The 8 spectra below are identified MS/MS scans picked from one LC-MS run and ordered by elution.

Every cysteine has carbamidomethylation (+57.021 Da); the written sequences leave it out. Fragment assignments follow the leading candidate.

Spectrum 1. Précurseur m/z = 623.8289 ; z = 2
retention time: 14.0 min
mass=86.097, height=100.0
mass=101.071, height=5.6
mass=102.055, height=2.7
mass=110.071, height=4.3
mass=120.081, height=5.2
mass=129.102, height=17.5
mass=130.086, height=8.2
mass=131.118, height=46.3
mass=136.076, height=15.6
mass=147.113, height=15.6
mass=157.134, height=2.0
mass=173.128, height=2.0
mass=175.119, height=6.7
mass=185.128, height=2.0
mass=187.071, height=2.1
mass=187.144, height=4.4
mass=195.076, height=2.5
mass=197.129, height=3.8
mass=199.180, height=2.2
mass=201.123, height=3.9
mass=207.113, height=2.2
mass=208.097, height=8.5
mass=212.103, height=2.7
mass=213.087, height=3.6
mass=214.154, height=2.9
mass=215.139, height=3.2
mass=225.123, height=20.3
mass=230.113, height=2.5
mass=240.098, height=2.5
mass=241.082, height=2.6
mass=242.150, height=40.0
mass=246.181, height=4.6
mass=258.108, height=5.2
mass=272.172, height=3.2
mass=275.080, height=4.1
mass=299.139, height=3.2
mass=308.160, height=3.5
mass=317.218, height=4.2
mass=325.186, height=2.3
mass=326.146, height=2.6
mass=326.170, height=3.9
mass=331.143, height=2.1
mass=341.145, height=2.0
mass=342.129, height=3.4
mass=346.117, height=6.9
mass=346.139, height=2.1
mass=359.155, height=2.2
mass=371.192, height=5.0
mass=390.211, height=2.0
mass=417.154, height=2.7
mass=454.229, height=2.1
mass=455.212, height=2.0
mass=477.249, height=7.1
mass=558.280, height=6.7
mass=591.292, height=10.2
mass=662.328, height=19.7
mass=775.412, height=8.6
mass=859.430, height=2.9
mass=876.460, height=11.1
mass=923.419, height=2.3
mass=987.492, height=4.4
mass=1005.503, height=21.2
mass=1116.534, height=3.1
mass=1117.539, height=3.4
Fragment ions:
147.113 → y1
246.181 → y2
317.218 → y3
477.249 → y4
591.292 → y5
662.328 → y6
775.412 → y7
876.460 → y8
1005.503 → y9
242.150 → b2
371.192 → b3
129.102 → y1-H2O
130.086 → y1-NH3
859.430 → y8-NH3
987.492 → y9-H2O
1116.534 → y10-NH3
558.280 → y10-H2O^2
225.123 → b2-NH3
454.229 → b4-H2O
455.212 → b4-NH3
214.154 → a2
157.134 → internal LA-CO
185.128 → internal LA
187.144 → internal TL-CO
197.129 → internal TL-H2O
215.139 → internal TL
230.113 → internal QE-CO
240.098 → internal QE-H2O
258.108 → internal QE
275.080 → internal NC
331.143 → internal CAV
341.145 → internal QET-H2O
346.117 → internal ANC
359.155 → internal QET
417.154 → internal ANCA
86.097 → immonium L/I
101.071 → immonium Q
102.055 → immonium E
1117.539 → y10-NH3+i
Possible sequences:
#1 LQETLANCAVK, almost certain, 99%
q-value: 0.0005
Precursor neutral mass: 1245.643 Da

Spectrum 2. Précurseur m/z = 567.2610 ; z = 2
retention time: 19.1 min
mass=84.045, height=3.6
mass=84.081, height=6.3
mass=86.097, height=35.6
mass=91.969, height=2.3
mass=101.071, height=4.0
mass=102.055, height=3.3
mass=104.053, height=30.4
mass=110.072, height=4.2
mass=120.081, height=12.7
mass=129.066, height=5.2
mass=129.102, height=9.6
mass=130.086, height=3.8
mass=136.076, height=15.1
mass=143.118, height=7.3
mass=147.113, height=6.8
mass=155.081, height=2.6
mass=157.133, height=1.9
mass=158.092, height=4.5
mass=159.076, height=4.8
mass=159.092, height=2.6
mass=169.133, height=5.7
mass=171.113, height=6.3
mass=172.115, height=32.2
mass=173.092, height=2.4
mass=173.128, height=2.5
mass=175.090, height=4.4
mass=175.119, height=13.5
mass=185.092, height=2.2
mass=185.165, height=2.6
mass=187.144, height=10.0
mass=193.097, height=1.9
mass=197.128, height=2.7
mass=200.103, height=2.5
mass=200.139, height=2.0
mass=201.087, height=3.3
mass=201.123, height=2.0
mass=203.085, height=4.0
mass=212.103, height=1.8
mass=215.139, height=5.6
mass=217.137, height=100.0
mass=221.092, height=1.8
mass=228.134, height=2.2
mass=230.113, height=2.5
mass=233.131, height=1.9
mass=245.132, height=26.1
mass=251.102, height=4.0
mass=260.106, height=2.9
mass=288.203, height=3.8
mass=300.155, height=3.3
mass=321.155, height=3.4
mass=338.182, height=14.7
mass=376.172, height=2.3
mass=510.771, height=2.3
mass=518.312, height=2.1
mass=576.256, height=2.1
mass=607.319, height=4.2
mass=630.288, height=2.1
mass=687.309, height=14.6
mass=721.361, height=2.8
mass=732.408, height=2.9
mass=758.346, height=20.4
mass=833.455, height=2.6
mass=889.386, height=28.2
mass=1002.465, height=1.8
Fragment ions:
175.119 → y1
338.182 → y2
630.288 → y4
687.309 → y5
758.346 → y6
889.386 → y7
1002.465 → y8
245.132 → b2
376.172 → b3
158.092 → y1-NH3
321.155 → y2-NH3
217.137 → a2
101.071 → internal AG-CO
129.066 → internal AG
175.090 → internal MA-CO
193.097 → internal GY-CO
203.085 → internal MA
221.092 → internal GY
260.106 → internal MAG
84.045 → immonium E-H2O
86.097 → immonium L/I
102.055 → immonium E
104.053 → immonium M
136.076 → immonium Y
Possible sequences:
#1 MIMAGYEYR, almost certain, 99%
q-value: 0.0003
Precursor neutral mass: 1132.507 Da

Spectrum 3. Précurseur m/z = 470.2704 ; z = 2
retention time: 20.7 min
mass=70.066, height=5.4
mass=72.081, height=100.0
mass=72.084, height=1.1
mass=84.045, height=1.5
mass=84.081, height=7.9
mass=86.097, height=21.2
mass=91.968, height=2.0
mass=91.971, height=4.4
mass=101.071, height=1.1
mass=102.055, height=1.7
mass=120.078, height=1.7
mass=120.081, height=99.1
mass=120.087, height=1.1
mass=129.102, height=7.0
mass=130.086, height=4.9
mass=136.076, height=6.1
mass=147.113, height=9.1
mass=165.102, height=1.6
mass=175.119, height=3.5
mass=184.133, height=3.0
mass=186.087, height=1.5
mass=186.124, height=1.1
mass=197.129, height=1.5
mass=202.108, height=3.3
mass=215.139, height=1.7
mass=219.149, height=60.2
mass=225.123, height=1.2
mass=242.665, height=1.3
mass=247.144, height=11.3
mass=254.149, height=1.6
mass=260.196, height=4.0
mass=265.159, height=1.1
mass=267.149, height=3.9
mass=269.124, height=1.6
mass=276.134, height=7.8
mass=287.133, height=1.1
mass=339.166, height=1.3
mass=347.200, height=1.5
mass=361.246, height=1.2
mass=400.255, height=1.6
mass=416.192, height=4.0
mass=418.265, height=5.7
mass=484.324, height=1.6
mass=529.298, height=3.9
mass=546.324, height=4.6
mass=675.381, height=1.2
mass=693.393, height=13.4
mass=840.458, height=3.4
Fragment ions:
147.113 → y1
260.196 → y2
361.246 → y3
418.265 → y4
546.324 → y5
693.393 → y6
347.200 → y6^2
840.458 → y7
247.144 → b2
129.102 → y1-H2O
130.086 → y1-NH3
400.255 → y4-H2O
529.298 → y5-NH3
675.381 → y6-H2O
219.149 → a2
186.087 → internal QG
197.129 → internal TL-H2O
215.139 → internal TL
269.124 → internal QGT-H2O
276.134 → internal FQ
287.133 → internal QGT
72.081 → immonium V
84.045 → immonium Q-NH3
84.081 → immonium K-NH3
86.097 → immonium L/I
101.071 → immonium Q
120.081 → immonium F
Possible sequences:
#1 VFFQGTLK, almost certain, 99%
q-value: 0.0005
Precursor neutral mass: 938.526 Da

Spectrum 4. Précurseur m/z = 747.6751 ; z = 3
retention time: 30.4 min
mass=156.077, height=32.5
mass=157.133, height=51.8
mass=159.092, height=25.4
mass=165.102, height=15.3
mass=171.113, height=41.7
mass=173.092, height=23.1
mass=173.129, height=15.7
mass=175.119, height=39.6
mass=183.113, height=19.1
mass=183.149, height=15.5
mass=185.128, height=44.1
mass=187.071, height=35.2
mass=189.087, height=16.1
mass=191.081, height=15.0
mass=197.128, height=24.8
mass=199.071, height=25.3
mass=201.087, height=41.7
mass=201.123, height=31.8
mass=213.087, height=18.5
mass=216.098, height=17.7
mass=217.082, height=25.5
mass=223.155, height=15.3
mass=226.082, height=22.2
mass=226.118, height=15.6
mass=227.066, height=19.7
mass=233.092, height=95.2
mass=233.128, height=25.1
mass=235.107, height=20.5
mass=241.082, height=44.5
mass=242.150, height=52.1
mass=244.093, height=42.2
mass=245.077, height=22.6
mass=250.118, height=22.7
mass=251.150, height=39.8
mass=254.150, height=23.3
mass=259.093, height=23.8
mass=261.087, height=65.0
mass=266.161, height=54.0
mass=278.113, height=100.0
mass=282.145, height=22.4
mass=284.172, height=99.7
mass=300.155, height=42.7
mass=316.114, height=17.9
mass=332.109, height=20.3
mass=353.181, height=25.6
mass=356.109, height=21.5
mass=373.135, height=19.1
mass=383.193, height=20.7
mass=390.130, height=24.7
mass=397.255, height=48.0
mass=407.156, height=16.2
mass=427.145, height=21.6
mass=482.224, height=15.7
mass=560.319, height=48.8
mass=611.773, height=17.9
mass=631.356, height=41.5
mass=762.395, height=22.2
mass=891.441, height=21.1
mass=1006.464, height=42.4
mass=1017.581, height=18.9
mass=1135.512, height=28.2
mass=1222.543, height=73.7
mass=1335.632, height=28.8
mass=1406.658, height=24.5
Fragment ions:
284.172 → y2
397.255 → y3
560.319 → y4
631.356 → y5
762.395 → y6
891.441 → y7
1006.464 → y8
1135.512 → y9
1222.543 → y10
611.773 → y10^2
1335.632 → y11
1406.658 → y12
278.113 → b2
407.156 → b3
266.161 → y2-H2O
261.087 → b2-NH3
390.130 → b3-NH3
250.118 → a2
242.150 → internal GLA
282.145 → internal EGL-H2O
300.155 → internal EGL
316.114 → internal EEG
332.109 → internal SED
373.135 → internal NEE
Possible sequences:
#1 YNEEEGLALSEDEMAYLHK, almost certain, 99%
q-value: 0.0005
Precursor neutral mass: 2240.003 Da

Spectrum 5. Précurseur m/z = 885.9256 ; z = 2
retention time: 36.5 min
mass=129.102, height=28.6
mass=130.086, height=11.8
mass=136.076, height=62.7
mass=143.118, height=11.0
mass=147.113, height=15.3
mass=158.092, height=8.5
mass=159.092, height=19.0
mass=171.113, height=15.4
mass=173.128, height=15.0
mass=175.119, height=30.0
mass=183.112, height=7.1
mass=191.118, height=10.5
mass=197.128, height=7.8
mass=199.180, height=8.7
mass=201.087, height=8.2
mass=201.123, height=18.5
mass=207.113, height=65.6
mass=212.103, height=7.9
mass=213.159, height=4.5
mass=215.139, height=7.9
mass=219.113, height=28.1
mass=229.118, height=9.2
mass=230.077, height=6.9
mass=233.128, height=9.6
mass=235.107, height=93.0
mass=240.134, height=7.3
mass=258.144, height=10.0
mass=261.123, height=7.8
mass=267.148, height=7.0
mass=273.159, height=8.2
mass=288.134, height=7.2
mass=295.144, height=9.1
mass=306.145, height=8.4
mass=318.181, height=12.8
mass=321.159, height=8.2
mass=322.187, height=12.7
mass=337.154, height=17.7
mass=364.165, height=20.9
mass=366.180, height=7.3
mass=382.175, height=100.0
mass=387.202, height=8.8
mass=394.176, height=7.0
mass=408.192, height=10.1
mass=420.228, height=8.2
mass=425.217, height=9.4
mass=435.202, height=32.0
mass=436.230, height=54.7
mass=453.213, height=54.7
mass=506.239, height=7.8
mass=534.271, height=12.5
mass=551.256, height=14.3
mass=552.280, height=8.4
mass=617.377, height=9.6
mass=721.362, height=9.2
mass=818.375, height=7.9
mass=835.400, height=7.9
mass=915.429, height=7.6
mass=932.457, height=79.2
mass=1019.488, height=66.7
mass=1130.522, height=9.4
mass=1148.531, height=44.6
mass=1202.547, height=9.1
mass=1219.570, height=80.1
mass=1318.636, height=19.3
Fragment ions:
175.119 → y1
322.187 → y2
436.230 → y3
551.256 → y4
721.362 → y6
835.400 → y7
932.457 → y8
1019.488 → y9
1148.531 → y10
1219.570 → y11
1318.636 → y12
235.107 → b2
382.175 → b3
453.213 → b4
552.280 → b5
158.092 → y1-NH3
818.375 → y7-NH3
915.429 → y8-NH3
1130.522 → y10-H2O
1202.547 → y11-NH3
364.165 → b3-H2O
435.202 → b4-H2O
534.271 → b5-H2O
207.113 → a2
425.217 → a4
143.118 → internal AV-CO
171.113 → internal AV
191.118 → internal FA-CO
201.087 → internal AE
201.123 → internal ID-CO
212.103 → internal PN
219.113 → internal FA
229.118 → internal ID
230.077 → internal DN
267.148 → internal FF-CO
295.144 → internal FF
318.181 → internal FAV
366.180 → internal FFA
Possible sequences:
#1 SFFAVAESPNGIDNFR, almost certain, 99%
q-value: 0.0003
Precursor neutral mass: 1769.837 Da

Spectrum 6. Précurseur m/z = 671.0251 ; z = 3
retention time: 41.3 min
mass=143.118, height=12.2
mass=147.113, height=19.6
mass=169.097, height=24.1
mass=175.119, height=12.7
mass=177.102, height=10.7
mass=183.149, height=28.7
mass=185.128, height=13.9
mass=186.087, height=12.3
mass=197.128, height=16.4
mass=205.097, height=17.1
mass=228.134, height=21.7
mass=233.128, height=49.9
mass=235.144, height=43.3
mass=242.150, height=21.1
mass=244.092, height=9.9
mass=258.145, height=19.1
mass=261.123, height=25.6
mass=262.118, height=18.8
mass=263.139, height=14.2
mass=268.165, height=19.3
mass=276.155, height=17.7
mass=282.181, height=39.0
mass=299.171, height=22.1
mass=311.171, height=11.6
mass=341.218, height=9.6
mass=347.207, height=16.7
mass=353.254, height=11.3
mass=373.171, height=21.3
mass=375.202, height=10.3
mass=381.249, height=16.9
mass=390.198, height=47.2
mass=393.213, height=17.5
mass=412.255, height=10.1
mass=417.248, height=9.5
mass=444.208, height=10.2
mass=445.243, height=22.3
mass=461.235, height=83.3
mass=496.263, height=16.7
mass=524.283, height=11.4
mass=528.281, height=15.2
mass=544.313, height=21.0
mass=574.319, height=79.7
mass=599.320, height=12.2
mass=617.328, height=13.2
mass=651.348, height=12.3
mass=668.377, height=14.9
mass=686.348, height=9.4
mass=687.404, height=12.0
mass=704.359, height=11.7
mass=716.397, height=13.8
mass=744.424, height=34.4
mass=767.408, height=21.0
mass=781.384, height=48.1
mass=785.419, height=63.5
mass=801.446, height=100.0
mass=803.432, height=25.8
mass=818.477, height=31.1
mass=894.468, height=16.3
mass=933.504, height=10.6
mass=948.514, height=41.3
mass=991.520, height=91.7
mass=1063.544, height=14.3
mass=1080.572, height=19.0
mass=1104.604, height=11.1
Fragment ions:
147.113 → y1
276.155 → y2
390.198 → y3
461.235 → y4
574.319 → y5
687.404 → y6
744.424 → y7
801.446 → y8
948.514 → y9
197.128 → b2
268.165 → b3
381.249 → b4
544.313 → b5
716.397 → b7
803.432 → b8
1063.544 → b10
258.145 → y2-H2O
373.171 → y3-NH3
444.208 → y4-NH3
785.419 → b8-H2O
353.254 → a4
169.097 → internal PA
177.102 → internal FG-CO
185.128 → internal AL
186.087 → internal AN
205.097 → internal FG
228.134 → internal GGI
233.128 → internal PY-CO
244.092 → internal NE
261.123 → internal PY
262.118 → internal FGG
282.181 → internal PAL
299.171 → internal IAN
341.218 → internal GGII
375.202 → internal FGGI
412.255 → internal IIAN
445.243 → internal PALY
617.328 → internal PALYTA
Possible sequences:
#1 VPALYTASPYFGGIIANEK, almost certain, 99%
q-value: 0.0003
Precursor neutral mass: 2010.053 Da

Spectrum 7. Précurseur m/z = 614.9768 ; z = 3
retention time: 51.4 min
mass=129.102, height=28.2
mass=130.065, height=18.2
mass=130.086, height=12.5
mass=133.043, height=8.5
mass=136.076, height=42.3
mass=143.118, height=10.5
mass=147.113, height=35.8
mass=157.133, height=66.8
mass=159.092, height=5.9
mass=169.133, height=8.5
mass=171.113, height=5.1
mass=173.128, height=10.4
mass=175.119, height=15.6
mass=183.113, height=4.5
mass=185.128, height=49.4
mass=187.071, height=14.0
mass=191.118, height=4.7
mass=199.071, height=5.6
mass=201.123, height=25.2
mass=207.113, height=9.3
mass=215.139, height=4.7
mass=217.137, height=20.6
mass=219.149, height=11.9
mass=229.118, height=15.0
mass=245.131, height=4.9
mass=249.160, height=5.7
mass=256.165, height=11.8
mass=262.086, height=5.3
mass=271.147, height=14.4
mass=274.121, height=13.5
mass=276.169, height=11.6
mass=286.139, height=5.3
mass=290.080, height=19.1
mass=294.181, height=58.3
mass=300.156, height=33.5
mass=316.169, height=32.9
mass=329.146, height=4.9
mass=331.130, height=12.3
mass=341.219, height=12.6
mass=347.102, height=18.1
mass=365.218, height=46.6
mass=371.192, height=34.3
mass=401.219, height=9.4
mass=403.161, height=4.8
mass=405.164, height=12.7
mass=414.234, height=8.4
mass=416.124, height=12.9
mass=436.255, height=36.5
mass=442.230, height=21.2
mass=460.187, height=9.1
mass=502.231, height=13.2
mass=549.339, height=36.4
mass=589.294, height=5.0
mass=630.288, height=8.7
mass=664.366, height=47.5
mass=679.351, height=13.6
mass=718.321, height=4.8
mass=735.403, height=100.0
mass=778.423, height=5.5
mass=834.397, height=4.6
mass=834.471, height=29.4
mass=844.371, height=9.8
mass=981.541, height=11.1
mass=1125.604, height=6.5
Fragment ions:
147.113 → y1
294.181 → y2
365.218 → y3
183.113 → y3^2
436.255 → y4
549.339 → y5
664.366 → y6
735.403 → y7
834.471 → y8
981.541 → y9
185.128 → b2
316.169 → b3
718.321 → b6
129.102 → y1-H2O
130.086 → y1-NH3
276.169 → y2-H2O
844.371 → b8-H2O
157.133 → a2
143.118 → internal VA-CO
171.113 → internal VA
187.071 → internal EG
201.123 → internal DI-CO
217.137 → internal LM-CO
229.118 → internal DI
245.131 → internal LM
256.165 → internal IAA
262.086 → internal CE-CO
274.121 → internal LC
286.139 → internal VAD
290.080 → internal CE
300.156 → internal ADI
347.102 → internal CEG
371.192 → internal ADIA
403.161 → internal LCE
405.164 → internal MLC
460.187 → internal LCEG
133.043 → immonium C(cam)
Possible sequences:
#1 ALMLCEGSFVADIAAFK, almost certain, 99%
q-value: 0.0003
Precursor neutral mass: 1841.909 Da

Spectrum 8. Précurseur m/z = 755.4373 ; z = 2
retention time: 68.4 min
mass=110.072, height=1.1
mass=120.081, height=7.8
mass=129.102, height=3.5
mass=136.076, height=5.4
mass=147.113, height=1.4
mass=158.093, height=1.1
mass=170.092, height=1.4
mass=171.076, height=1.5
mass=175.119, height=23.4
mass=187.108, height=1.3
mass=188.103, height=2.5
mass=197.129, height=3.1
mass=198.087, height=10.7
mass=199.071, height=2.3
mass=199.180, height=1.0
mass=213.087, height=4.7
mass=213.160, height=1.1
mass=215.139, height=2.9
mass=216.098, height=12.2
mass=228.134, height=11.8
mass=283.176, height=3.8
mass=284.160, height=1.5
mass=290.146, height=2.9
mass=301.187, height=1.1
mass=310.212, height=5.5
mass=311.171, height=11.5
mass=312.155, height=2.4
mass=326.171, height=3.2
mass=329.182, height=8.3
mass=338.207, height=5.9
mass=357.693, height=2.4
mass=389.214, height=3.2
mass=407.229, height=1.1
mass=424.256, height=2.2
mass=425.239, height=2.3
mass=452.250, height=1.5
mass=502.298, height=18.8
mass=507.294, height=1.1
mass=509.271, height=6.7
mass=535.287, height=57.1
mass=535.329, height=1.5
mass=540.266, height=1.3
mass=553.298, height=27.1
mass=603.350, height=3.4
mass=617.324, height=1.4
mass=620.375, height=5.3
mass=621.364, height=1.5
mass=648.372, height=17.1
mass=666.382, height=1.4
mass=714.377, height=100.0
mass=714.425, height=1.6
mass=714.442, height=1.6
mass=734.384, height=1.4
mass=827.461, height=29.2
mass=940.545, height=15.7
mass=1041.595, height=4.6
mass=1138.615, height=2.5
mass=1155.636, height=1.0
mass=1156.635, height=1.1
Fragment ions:
175.119 → y1
290.146 → y2
389.214 → y3
502.298 → y4
617.324 → y5
714.377 → y6
357.693 → y6^2
827.461 → y7
940.545 → y8
1041.595 → y9
1155.636 → y10
158.093 → y1-NH3
1138.615 → y10-NH3
338.207 → b3-NH3
452.250 → b4-NH3
553.298 → b5-NH3
666.382 → b6-NH3
188.103 → internal NT-CO
197.129 → internal TL-H2O
198.087 → internal NT-H2O
213.087 → internal PD
213.160 → internal IV
215.139 → internal TL
216.098 → internal NT
228.134 → internal IN
311.171 → internal INT-H2O
326.171 → internal IPD
329.182 → internal INT
425.239 → internal PDIV
540.266 → internal PDIVD
1156.635 → y10+i
Possible sequences:
#1 QLINTLIPDIVDR, almost certain, 99%
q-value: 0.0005
Precursor neutral mass: 1508.860 Da

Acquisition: The digest was prepared with trypsin. Instrument: Q Exactive; fragmentation: HCD.